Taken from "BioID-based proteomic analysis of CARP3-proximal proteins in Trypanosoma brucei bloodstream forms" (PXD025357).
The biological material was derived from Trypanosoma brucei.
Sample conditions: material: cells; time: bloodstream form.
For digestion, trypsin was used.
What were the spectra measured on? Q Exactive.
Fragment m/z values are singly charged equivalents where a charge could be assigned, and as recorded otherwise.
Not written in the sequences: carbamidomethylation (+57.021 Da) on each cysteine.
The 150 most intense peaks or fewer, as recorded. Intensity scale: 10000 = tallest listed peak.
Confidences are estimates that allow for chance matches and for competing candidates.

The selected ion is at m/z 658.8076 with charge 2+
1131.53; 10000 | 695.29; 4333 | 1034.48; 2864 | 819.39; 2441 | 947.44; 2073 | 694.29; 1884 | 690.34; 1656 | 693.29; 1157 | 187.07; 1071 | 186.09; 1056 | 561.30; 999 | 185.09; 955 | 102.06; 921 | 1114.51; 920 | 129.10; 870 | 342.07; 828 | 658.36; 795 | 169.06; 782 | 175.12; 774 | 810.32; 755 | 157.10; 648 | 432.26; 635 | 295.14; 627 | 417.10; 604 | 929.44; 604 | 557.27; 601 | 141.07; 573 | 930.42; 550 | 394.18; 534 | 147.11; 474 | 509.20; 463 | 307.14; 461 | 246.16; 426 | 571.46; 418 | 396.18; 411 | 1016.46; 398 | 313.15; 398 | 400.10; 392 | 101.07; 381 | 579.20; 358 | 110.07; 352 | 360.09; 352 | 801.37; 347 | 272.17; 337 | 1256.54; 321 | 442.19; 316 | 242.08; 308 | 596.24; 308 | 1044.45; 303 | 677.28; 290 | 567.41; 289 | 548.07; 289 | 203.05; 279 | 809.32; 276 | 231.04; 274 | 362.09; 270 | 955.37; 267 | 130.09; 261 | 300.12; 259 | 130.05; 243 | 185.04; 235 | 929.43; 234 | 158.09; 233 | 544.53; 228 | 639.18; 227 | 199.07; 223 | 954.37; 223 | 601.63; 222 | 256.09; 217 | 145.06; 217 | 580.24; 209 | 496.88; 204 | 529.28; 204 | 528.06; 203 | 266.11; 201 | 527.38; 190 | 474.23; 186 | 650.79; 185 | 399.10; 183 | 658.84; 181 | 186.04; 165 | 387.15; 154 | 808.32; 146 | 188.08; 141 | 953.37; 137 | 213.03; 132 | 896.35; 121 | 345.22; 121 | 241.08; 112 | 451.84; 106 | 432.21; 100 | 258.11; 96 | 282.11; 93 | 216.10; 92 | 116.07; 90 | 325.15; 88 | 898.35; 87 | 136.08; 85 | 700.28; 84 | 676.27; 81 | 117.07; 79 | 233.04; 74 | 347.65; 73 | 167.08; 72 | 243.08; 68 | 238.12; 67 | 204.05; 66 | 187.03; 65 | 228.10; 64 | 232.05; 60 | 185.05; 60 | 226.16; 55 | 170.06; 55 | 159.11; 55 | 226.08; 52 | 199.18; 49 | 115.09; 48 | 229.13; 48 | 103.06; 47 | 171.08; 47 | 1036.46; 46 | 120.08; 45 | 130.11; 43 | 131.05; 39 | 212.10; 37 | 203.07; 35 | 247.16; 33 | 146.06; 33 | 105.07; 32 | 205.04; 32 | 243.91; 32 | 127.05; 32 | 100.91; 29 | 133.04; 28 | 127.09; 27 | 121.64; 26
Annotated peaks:
mz,ion
175.12,y1 +R
246.16,y2 +A
345.22,y3 +V
432.26,y4 +S
561.30,y5 +E
690.34,y6 +E
819.39,y7 +E
947.44,y8 +Q
474.23,y8++
1034.48,y9 +S
1131.53,y10 +P
186.09,b2 +AN
229.13,y2-NH3
801.37,y7-H2O
929.44,y8-H2O
930.42,y8-NH3
1114.51,y10-NH3
169.06,b2-NH3
266.11,b3-NH3
955.37,b9-NH3
158.09,a2
157.10,int(PS-CO)
167.08,int(PS-H2O)
185.09,int(PS)
212.10,int(NP)
216.10,int(SQ)
258.11,int(QE)
295.14,int(PSQ-H2O)
313.15,int(PSQ)
387.15,int(QEE)
442.19,int(PSQE)
700.28,int(PSQEEE)
101.07,imm Q
102.06,imm E
103.06,imm E iso1
170.06,b2-NH3 iso1
247.16,y2 iso1
Leading candidate: ANPSQEEESVAR
Conf.: very high, 99%
Not ruled out: none
Chemical formula: C52H85N17O23 | Calculated mass: 1315.6004 Da | Backbone bonds with an ion: 10 of 11 | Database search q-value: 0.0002 | Protein match: 40S ribosomal protein S7 (Tb09.160.2550, Q38FD9) | Position in protein: 16-27 | Organism: Trypanosoma brucei